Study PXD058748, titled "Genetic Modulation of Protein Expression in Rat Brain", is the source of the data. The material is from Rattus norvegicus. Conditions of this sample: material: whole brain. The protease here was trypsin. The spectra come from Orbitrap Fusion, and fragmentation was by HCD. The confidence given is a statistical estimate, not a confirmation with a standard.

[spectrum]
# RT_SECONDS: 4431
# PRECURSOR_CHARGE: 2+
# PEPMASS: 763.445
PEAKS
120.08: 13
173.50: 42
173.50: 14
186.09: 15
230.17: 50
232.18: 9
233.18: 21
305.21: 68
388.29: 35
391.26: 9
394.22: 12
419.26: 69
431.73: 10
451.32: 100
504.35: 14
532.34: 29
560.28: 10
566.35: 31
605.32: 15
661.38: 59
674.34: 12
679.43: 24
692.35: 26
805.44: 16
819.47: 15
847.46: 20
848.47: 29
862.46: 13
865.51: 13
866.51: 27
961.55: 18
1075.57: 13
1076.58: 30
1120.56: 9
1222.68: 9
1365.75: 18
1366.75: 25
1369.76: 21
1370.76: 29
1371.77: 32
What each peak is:
| m/z | ion |
|---|---|
| 451.32 | y1 +K[TMTpro] |
| 566.35 | y2 +D |
| 679.43 | y3 +L |
| 865.51 | y4 +W |
| 419.26 | b1 +[TMTpro]-N |
| 532.34 | b2 +L |
| 661.38 | b3 +E |
| 847.46 | b4 +W |
| 1075.57 | b6 +LD |
| 391.26 | a1 |
| 504.35 | a2 |
| 819.47 | a4 |
| 305.21 | tag ion |
Proposed sequence: [TMTpro]-NLEWLDK[TMTpro] - very high, 99%
Mods: a TMTpro tag on the N-terminus and a TMTpro tag on K7; Chemical formula: C58[13C]14H114N12[15N]4O19; Calculated monoisotopic mass: 1524.8797 Da; Share of listed intensity explained: 45%; Bond coverage: 6 of 6; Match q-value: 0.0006; Neutral mass: 1524.875 Da; Residues whose order the peaks leave open: none